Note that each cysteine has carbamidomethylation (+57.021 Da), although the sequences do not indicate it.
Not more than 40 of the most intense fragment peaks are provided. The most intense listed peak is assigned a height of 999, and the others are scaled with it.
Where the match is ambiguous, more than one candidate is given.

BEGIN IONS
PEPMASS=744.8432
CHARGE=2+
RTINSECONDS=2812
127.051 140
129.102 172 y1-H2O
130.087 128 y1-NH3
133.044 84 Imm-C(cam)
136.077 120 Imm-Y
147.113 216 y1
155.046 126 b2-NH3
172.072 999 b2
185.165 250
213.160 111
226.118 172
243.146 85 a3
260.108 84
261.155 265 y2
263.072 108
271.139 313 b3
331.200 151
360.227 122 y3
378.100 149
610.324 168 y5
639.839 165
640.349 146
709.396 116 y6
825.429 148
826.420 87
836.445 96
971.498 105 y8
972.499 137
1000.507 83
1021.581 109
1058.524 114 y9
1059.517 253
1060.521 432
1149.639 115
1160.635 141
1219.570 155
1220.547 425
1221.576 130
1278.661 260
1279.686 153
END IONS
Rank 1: GNVCSFDVSYVNK (0.99)
Mods: only the fixed ones
Elemental formula: C64H97N17O22S
Share of listed intensity explained: 43%
Bond coverage: 9 of 12
From protein: DNA, SC003 (AO090003000346, Q2ULM8)
Residues: 154-166
Protein's organism: Aspergillus oryzae
Measured neutral mass: 1487.672 Da
Residues the ladder does not order: G1-N2, F6-D7, S9-Y10

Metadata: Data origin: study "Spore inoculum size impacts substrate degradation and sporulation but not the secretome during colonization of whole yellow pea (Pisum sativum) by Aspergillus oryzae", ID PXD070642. The study's record names Lathyrus oleraceus and Aspergillus oryzae RIB40. Recorded for this sample: material: aqueous extract of colonized pea; time: 7 days; medium: whole yellow pea (solid-state fermentation). Digested with trypsin. Source instrument: Orbitrap Exploris 480.